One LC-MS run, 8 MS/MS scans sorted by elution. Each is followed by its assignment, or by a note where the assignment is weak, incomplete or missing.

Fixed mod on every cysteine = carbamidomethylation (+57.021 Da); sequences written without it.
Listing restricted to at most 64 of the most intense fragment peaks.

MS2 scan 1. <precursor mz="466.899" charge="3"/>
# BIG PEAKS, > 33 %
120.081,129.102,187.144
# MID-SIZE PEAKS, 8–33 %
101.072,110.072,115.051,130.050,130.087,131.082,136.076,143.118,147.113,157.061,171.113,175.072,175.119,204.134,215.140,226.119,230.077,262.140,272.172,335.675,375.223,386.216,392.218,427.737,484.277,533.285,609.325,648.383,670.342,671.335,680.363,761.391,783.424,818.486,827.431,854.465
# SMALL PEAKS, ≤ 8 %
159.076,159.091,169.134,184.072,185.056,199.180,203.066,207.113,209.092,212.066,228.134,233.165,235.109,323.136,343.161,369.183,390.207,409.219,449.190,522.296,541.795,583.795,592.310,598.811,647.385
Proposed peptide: TLN[Deamidated]NQFASFIDK
Estimated confidence: 35%
Lower-ranked matches: TLNN[Deamidated]QFASFIDK (30%); TLNNQ[Deamidated]FASFIDK (20%)
From protein: Keratin, type II cytoskeletal 78 (KRT78, Q8N1N4) | Observed mass: 1397.675 Da
Peak annotations, taking the likeliest candidate:
imm(Q)	101.07
imm(F)	120.08
y1-H2O	129.10
y1-NH3	130.09
y1	147.11
a2	187.14
b2	215.14
y2	262.14
int(LN[Deamidated]N)	343.16
y3	375.22
y4	522.30
y5	609.33
y6	680.36
y7	827.43

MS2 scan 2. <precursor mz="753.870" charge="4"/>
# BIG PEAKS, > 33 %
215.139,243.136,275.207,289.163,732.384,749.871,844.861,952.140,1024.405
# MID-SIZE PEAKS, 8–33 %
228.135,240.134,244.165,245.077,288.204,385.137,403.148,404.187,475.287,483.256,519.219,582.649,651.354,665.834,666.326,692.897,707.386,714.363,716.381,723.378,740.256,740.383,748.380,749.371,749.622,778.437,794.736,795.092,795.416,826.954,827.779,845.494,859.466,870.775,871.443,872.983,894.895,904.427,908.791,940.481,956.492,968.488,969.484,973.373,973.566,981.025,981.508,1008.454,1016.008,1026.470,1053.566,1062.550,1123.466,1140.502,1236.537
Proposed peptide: GTEDEVEKYSESVKEAQEKLEQAEKK via the M+1 peak
Estimated confidence: 80%
Lower-ranked matches: GTEDEVEKYSESVKEAQ[Deamidated]EKLEQAEKK (5%)
From protein: Tropomyosin beta chain (TPM2, P07951) | Observed mass: 3011.451 Da (M+1 peak)
Peak annotations, taking the likeliest candidate:
y2	275.21
b4-H2O	385.14
b4	403.15
y4	475.29
y11^2+	651.35
y6	732.38
prec-NH3^4+	749.37
prec-NH3^4+ M+1	749.62
prec-NH3^4+ M+2	749.87
y15^2+	872.98
y23^3+	908.79
y8	973.57
y17^2+	981.03
y18^2+	1062.55

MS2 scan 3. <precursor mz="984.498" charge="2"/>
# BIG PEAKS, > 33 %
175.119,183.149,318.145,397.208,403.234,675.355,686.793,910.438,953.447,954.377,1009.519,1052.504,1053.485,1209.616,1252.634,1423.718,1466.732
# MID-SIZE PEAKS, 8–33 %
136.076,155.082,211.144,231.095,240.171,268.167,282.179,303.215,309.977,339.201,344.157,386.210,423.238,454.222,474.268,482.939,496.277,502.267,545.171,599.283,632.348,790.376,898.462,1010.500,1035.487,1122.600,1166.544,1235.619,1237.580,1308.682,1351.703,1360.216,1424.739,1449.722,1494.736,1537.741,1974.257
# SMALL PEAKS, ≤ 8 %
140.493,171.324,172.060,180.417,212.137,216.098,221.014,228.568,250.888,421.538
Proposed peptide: YGPIADVSIVYDQQSR[Deamidated]R
Estimated confidence: 50%
Lower-ranked matches: YGPIADVSIVYDQ[Deamidated]QSRR (25%); YGPIADVSIVYDQQ[Deamidated]SRR (20%)
From protein: Transformer-2 protein homolog beta (TRA2B, P62995) | Observed mass: 1966.981 Da
Peak annotations, taking the likeliest candidate:
imm(Y)	136.08
y1	175.12
int(GPI)	268.17
int(PIA)	282.18
b3	318.15
int(GPIA)	339.20
int(QQS)	344.16
int(PIAD)	397.21
int(PIADV)	496.28
b5	502.27
b6-H2O	599.28
y5	675.36
y6	790.38
b9-H2O	898.46
y7	953.45
y8-NH3	1035.49
y8	1052.50
y10-NH3	1235.62
y10	1252.63
y11	1351.70
y12-NH3	1449.72
y12	1466.73

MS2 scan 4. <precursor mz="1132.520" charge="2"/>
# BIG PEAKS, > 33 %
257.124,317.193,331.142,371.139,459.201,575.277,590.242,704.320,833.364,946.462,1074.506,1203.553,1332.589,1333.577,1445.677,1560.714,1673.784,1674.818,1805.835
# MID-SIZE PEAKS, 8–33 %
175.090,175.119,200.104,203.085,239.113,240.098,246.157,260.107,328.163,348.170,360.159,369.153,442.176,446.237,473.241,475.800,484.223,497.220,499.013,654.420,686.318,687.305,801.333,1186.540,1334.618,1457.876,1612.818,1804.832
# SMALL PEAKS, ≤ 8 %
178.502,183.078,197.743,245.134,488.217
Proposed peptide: MAQQMLDLEEQLEEEEAAR via the M+1 peak
Estimated confidence: 90%
Modifications: none | Calculated mass: 2262.0144 Da | From protein: Myosin-11 (MYH11, P35749) | Observed mass: 2263.025 Da (M+1 peak)
Peak annotations:
a2	175.09
y1	175.12
int(AQ)	200.10
b2	203.09
y2	246.16
int(QQ)	257.12
int(QM)	260.11
y3	317.19
int(AQQ)	328.16
b3	331.14
int(MLD)	360.16
b4-NH3	442.18
y4	446.24
b4	459.20
int(MLDL)	473.24
int(QMLD)	488.22
y5	575.28
b5	590.24
y6-H2O	686.32
y6	704.32
b7-NH3	801.33
y7	833.36
y9	1074.51
y10	1203.55
y11	1332.59
y12	1445.68
y13	1560.71
y14	1673.78
y15	1804.83
y15 M+1	1805.84

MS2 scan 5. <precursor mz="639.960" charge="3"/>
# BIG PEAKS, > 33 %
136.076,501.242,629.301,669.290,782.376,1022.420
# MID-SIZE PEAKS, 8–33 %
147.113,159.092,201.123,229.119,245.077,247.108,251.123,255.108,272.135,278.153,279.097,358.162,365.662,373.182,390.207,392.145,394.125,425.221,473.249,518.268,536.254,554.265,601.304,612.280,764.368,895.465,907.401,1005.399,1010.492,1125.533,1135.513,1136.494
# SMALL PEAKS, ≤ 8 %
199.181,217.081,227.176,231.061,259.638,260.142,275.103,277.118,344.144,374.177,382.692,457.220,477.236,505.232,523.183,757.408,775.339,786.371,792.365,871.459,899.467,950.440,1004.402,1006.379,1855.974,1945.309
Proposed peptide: DRTQQYDDLIDEFMK via the M+1 peak
Estimated confidence: 90%
Modifications: none | Calculated mass: 1915.8622 Da | From protein: NAD-dependent malic enzyme, mitochondrial (ME2, P23368) | Observed mass: 1916.858 Da (M+1 peak)
Peak annotations:
imm(Y)	136.08
y1	147.11
int(LI-CO)	199.18
int(DL-CO)	201.12
int(DE-CO)	217.08
int(LI)	227.18
int(DL)	229.12
int(DD)	231.06
int(DE)	245.08
b4^2+	251.12
b2-NH3	255.11
y2-H2O	260.14
b2	272.14
int(EF)	277.12
y2	278.15
int(YD)	279.10
int(DDL)	344.14
int(IDE)	358.16
b3	373.18
y6-H2O^2+	382.69
int(DEF)	392.15
int(YDD)	394.13
y3	425.22
a4	473.25
b4	501.24
int(IDEF)	505.23
int(DEFM)	523.18
y4-H2O	536.25
y4	554.27
a5	601.30
b5-NH3	612.28
b5	629.30
y5	669.29
y6-H2O	764.37
b6-NH3	775.34
y6	782.38
b6	792.37
y7	895.47
b7	907.40
b8-H2O	1004.40
b8-NH3	1005.40
y8	1010.49
b8	1022.42
b9	1135.51

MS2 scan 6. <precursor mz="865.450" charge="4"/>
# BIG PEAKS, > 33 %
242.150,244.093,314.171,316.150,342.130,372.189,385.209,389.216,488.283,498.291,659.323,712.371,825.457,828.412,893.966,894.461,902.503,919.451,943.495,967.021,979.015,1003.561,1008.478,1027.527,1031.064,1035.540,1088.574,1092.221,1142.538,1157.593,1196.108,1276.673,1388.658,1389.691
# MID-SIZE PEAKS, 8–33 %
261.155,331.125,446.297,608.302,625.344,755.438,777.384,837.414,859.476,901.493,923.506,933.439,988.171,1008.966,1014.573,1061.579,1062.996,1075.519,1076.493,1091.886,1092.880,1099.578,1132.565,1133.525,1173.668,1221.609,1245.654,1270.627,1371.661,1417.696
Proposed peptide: AIEALKEFNEDGALAVLQQFKDSDLSHVQNK via the M+1 peak
Estimated confidence: 90%
Modifications: none | Calculated mass: 3456.7525 Da | From protein: Heterogeneous nuclear ribonucleoprotein Q (SYNCRIP, O60506) | Observed mass: 3457.771 Da (M+1 peak)
Peak annotations:
int(LQ)	242.15
int(NE)	244.09
y2	261.16
b3	314.17
int(SDL)	316.15
y3-NH3	372.19
b4	385.21
y3	389.22
y4	488.28
b5	498.29
y5	625.34
b12^2+	659.32
y6	712.37
b7	755.44
y7	825.46
y14-H2O^2+	828.41
y14^2+	837.41
y15^2+	893.97
y15^2+ M+1	894.46
b8	902.50
y16^2+	943.50
y17^2+	979.02
y9	1027.53
y18^2+	1035.54
y29^3+	1091.89
y29^3+ M+1	1092.22
y20^2+	1099.58
y10	1142.54
y22^2+	1221.61
y11	1270.63
b13-NH3	1371.66
b13	1388.66
y12	1417.70

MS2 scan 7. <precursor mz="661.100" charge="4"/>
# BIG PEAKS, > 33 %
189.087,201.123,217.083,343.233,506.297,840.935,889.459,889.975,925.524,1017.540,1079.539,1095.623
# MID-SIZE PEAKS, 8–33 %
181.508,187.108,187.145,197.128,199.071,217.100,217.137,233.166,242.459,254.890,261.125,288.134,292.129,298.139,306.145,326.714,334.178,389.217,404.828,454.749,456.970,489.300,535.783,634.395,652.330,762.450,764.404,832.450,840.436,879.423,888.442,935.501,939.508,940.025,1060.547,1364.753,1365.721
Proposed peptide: TDTGFLQ[Deamidated]TLGHNLFGIYQKYPVK
Estimated confidence: 45%
Lower-ranked matches: TDTGFLQTLGHNLFGIYQKYPVK via the M+1 peak (30%); TDTGFLQTLGHN[Deamidated]LFGIYQKYPVK (10%)
From protein: Intelectin-1 (ITLN1, Q8WWA0) | Observed mass: 2640.371 Da
Peak annotations, taking the likeliest candidate:
a2	189.09
b2-H2O	199.07
b2	217.08
int(TGF-H2O)	288.13
int(TGF)	306.15
int(GIY)	334.18
y3	343.23
int(KYP)	389.22
y7-NH3^2+	454.75
y4	506.30
y5	634.40
y6	762.45
y14^2+	832.45
y7	925.52
y16^2+	939.51
y9	1095.62

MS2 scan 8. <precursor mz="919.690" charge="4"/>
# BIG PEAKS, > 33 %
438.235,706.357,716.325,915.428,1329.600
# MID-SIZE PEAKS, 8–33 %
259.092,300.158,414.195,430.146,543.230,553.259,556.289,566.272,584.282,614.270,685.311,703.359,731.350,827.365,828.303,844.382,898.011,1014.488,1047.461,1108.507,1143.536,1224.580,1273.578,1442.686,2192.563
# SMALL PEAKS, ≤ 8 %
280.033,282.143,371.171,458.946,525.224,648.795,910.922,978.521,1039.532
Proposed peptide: DAINQGMDEELERDEKVFLLGEEVAQYDGAYK via the M+1 peak
Estimated confidence: 90%
Modifications: none | Calculated mass: 3673.7094 Da | From protein: Pyruvate dehydrogenase E1 component subunit beta, mitochondrial (PDHB, P11177) | Observed mass: 3674.731 Da (M+1 peak)
Peak annotations:
int(EE)	259.09
b3-H2O	282.14
b3	300.16
b4	414.20
y4	438.24
b5-NH3	525.22
y5	553.26
y6	716.33
y7-NH3	827.37
y7	844.38
y8	915.43
y9	1014.49
b19-NH3^2+	1108.51
y10	1143.54
y12	1329.60
y13	1442.69

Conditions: The sample under study is from Homo sapiens. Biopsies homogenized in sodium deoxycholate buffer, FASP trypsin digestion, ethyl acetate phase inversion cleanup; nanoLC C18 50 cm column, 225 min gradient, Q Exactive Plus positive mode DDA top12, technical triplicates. Sample conditions: material: colon mucosa biopsy (sigmoid); clinical group: healthy control; method: nanoLC C18, Q Exactive Plus, positive DDA, label-free. The digestion used trypsin. Fragmentation type: HCD.